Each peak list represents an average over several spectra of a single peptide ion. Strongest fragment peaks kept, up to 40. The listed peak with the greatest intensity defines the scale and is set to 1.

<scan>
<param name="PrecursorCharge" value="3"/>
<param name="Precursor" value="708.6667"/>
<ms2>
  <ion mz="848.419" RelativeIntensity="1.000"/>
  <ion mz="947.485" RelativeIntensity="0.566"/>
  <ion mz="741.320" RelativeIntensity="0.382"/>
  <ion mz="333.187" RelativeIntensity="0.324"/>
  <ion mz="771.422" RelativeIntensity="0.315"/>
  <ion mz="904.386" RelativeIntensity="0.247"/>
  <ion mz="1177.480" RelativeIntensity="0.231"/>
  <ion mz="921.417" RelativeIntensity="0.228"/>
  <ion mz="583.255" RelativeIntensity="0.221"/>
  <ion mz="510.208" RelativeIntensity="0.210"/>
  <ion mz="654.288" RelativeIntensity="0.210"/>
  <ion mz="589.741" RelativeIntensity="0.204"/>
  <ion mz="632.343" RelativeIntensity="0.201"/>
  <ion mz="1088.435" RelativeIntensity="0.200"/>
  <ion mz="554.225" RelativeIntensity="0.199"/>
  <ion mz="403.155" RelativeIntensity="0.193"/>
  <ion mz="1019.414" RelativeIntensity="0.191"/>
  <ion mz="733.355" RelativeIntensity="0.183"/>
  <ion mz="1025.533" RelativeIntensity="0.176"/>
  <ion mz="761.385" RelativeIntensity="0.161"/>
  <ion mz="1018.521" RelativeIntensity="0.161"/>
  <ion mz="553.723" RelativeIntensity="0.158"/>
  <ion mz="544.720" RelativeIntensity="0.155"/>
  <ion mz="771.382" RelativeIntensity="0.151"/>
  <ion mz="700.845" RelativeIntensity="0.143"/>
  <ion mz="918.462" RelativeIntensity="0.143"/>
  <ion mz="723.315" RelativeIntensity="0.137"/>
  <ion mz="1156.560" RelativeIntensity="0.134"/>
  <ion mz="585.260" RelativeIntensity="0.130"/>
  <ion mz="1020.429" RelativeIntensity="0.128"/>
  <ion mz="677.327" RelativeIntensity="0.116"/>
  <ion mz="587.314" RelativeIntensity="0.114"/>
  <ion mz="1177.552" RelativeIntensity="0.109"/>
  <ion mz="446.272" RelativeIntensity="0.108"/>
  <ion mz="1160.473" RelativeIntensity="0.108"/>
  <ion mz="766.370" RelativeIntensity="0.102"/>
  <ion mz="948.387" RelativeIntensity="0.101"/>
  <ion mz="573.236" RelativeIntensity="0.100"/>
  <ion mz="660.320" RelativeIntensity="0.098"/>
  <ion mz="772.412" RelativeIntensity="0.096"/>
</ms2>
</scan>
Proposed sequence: AM(+15.99)QHVASYDSAVSEWLWK (0.99)
Modifications: oxidation on M2
Bonds covered: 12 of 17
Residues whose order the peaks leave open: A1-V5, W17-K18
Peak assignments:
- y6, 848.419
- y7, 947.485
- b7, 741.320
- y2, 333.187
- b8, 904.386
- b11, 1177.480
- b5, 583.255
- b9++, 510.208
- b6, 654.288
- y4, 632.343
- b10-H2O, 1088.435
- b10++ isotope, 554.225
- int SEW, 403.155
- b9, 1019.414
- y5, 761.385
- y8, 1018.521
- b10++, 553.723
- b10-H2O++, 544.720
- b7-H2O, 723.315
- b9 isotope, 1020.429
- b7-CH4SO, 677.327
- y3, 446.272

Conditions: The sample was prepared from Zea mays. Note that fragmentation was by CID.